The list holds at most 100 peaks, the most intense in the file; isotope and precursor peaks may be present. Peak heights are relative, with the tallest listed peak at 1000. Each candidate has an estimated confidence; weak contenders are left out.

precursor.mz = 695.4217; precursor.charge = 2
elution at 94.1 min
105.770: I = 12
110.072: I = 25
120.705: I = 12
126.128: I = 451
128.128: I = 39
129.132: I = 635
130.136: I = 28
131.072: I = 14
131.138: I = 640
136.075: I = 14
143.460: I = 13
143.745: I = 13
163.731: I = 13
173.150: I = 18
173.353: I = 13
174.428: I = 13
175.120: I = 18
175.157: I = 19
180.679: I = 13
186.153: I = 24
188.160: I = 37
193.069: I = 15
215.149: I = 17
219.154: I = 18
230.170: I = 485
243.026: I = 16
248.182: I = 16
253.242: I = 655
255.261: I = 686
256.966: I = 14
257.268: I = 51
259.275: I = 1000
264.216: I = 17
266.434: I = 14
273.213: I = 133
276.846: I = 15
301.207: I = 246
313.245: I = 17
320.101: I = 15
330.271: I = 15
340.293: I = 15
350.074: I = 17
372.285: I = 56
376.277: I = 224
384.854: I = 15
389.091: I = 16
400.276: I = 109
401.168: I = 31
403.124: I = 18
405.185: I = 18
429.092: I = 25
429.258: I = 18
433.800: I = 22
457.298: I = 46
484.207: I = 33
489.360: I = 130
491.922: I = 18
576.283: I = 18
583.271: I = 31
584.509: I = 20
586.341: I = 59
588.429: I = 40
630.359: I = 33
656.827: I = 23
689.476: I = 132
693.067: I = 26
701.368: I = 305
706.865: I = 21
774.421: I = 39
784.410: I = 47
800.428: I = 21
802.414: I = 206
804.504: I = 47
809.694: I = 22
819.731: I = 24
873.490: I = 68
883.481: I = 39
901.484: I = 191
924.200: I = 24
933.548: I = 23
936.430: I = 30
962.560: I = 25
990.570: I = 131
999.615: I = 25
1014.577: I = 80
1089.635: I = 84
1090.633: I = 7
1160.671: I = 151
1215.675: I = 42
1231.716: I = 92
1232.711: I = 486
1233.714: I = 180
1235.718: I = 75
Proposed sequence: (tmt)-AVGEDTVIK(tmt)
Estimated confidence: 99%
Close rivals: n/a
Elemental formula: C56[13C]8H110N12[15N]2O19 | Calculated mass: 1388.8281 Da | Bond coverage: 8 of 8 | From protein: Uncharacterized protein (MGAL_10B072253, A0A8B6ETQ0) | Species: Mytilus galloprovincialis | Measured neutral mass: 1388.829 Da
Peak annotations: reporter 131.138 | reporter 129.132 | whole tag 230.170 | reporter 126.128 | b5 701.368 | b1 301.207 | y1 376.277 | b6 802.414 | b7 901.484 | a1 273.213 | y4 689.476 | y7 990.570 | y2 489.360 | b2 400.276 | y8 1089.635 | b8 1014.577 | a7 873.490 | b4 586.341 | a2 372.285 | b6-H2O 784.410 | y5 804.504 | b3 457.298 | y3 588.429 | reporter 128.128 | a6 774.421 | b7-H2O 883.481 | int(VGED) 401.168 | reporter 130.136 | y6 933.548 | y8 iso1 1090.633

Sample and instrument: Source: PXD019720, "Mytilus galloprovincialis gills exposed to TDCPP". The sample derives from Mytilus galloprovincialis. Experimental condition: run type: fraction series; material: gills; mixed conditions: control, solvent control (acetone) and TDCPP 10 µg/L at 7 and 28 days; extract: high pH reversed-phase peptide fraction; fraction: fraction 3. Enzyme used for proteolysis: trypsin. The data come from LTQ Orbitrap Elite.